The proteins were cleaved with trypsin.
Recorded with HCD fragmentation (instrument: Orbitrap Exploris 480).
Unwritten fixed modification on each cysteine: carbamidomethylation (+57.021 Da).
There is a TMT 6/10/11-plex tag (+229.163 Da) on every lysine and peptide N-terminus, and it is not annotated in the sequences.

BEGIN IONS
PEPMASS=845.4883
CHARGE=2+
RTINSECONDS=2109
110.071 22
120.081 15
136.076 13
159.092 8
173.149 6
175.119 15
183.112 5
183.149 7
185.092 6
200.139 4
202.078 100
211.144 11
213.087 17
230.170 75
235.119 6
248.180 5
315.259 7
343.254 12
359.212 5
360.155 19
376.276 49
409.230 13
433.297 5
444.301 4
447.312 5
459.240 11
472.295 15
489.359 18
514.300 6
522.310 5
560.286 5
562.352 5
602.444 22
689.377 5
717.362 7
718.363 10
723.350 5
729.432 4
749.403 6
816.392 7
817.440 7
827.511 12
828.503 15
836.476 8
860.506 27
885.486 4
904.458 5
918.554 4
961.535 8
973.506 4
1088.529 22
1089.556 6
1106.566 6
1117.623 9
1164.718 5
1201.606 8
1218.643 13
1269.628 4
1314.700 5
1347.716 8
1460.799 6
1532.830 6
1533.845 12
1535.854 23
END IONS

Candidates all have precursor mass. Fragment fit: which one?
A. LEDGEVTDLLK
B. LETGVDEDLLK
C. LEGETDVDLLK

Choice B (LETGVDEDLLK). The counts of b and y ions that match are 10 for A, 13 for B and 10 for C.

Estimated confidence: high
Assignments: 376.276 is y1; 489.359 is y2; 602.444 is y3; 961.535 is y6; 1117.623 is y8; 1347.716 is y10; 343.254 is b1; 472.295 is b2; 729.432 is b5; 973.506 is b7; 1088.529 is b8; 1201.606 is b9; 1314.700 is b10; 828.503 is y5-H2O; 315.259 is a1; 444.301 is a2; 836.476 is prec-H2O(2+); 230.170 is whole tag